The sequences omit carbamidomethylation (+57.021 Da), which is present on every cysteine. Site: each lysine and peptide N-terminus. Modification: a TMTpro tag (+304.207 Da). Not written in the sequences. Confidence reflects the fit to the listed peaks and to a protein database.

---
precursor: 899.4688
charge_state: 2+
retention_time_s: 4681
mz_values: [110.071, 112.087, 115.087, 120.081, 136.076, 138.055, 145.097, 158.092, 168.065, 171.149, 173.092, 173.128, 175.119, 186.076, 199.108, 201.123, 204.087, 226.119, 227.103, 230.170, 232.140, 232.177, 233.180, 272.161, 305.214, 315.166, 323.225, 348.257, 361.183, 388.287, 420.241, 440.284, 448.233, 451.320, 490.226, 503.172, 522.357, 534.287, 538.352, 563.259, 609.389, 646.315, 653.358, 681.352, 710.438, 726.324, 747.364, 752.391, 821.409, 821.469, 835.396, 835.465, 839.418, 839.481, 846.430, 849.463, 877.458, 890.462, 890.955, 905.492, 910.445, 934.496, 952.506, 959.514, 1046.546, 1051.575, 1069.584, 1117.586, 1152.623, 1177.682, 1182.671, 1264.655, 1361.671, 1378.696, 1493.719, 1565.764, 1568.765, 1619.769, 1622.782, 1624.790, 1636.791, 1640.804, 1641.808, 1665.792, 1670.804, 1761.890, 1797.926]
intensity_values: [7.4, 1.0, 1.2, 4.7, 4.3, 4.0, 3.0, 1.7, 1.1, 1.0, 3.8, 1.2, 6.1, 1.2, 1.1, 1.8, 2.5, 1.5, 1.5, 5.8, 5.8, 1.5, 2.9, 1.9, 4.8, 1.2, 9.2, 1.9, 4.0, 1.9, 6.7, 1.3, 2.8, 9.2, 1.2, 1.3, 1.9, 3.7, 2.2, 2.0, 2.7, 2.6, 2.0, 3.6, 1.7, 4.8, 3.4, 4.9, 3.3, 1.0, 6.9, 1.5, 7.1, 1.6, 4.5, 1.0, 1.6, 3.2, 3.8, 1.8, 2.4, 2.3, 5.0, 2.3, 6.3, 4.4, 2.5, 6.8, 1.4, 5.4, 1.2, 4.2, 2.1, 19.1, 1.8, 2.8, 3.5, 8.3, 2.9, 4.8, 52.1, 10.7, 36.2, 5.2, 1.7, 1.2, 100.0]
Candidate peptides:
* DNFASIVTGVEEGR (secure)
Chemical formula: C71[13C]7H125N19[15N]2O27
Precursor mass error: +0.1 ppm
Matched intensity: 48%
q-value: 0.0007
Observed mass: 1796.923 Da
Specificity: one end was not made by the enzyme
Residues the ladder does not order: G9-V10
Annotation:
112.09 imm R-NH3
120.08 imm F
158.09 y1-NH3
175.12 y1
232.14 y2
272.16 internal ASI
305.21 intact tag
361.18 y3
420.24 b1
490.23 y4
534.29 b2
646.32 y6
653.36 a3
681.35 b3
747.36 y7
752.39 b4
821.41 b5-H2O
839.42 b5
846.43 y8
890.46 precursor-H2O++
890.96 precursor-NH3++
934.50 b6-H2O
952.51 b6
959.51 y9
1046.55 y10
1051.58 b7
1117.59 y11
1152.62 b8
1264.66 y12
1361.67 y13-NH3
1378.70 y13
1797.93 precursor

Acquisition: Sample organism: Rattus norvegicus. Sample conditions: material: hippocampus; time: young adult (8 weeks old at start); tmt mix: ethanol gavage and water gavage rats; fraction: 20. Digested with trypsin. The instrument in this experiment was Q Exactive HF.